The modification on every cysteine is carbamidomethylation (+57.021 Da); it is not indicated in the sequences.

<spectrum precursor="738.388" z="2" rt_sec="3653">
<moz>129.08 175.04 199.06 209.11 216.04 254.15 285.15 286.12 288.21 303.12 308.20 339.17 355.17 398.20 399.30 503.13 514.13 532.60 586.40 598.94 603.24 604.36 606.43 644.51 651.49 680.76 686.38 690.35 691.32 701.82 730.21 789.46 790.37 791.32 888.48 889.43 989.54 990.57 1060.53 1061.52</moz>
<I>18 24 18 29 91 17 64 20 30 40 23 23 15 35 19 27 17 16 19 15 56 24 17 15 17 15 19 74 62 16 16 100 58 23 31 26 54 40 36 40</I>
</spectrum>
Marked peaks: 175.04 -> y1; 199.06 -> b2-NH3; 216.04 -> b2; 285.15 -> b3-H2O; 288.21 -> y2; 303.12 -> b3; 398.20 -> b4-H2O; 603.24 -> y5; 604.36 -> y5 M+1; 690.35 -> y6; 789.46 -> y7; 790.37 -> y7 M+1; 888.48 -> y8; 989.54 -> y9; 990.57 -> y9 M+1; 1060.53 -> y10
Likeliest peptide: SQSLATVVSGEELR
ID confidence: 0.99
Modifications: none
Calculated monoisotopic mass: 1474.7627 Da
Matched intensity: 60%
Bond coverage: 10 of 13
Observed mass: 1474.761 Da
Residues the ladder does not order: S1-Q2, G10-E12

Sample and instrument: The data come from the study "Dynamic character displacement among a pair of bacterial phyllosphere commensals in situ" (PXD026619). Species in the dataset: Rhizobium sp. Leaf68 and Sphingomonas sp. Leaf257. The sample was digested using trypsin. Fragment spectra were generated by HCD and measured on Orbitrap Fusion. Expect fragment mass errors of up to 0.5 m/z.